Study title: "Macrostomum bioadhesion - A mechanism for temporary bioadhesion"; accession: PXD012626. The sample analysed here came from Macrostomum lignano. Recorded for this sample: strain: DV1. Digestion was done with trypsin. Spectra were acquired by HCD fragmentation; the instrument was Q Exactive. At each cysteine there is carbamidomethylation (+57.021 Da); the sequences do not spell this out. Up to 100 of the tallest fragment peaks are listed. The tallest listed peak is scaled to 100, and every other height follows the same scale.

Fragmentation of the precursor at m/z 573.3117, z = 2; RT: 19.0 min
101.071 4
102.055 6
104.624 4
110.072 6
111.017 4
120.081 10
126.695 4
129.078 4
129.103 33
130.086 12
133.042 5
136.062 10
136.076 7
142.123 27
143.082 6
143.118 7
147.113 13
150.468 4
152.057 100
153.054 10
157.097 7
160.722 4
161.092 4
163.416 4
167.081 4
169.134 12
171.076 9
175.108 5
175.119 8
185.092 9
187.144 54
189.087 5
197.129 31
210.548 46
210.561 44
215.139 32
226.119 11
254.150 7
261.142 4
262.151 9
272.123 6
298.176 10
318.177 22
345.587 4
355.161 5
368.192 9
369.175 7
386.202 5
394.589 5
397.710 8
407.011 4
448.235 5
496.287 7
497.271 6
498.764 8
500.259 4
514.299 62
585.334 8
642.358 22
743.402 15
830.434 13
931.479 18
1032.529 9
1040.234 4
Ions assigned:
- 129.103: y1-H2O
- 130.086: y1-NH3
- 147.113: y1
- 187.144: a2
- 197.129: b2-H2O
- 215.139: b2
- 226.119: internal-GAP
- 254.150: internal-PVG
- 298.176: b3-H2O
- 318.177: y3
- 368.192: internal-PVGN
- 497.271: y5-NH3
- 514.299: y5
- 585.334: y6
- 642.358: y7
- 743.402: y8
- 830.434: y9
- 931.479: y10
- 1032.529: y11
Sequence: ITTSTGAPVGNK
Assignment confidence: 99%
Alternatives: n/a
Formula: C48H84N14O18; Error: +0.0 ppm; Cleavages seen: 9 of 11; Order taken from the database: P8-V9, G10-N11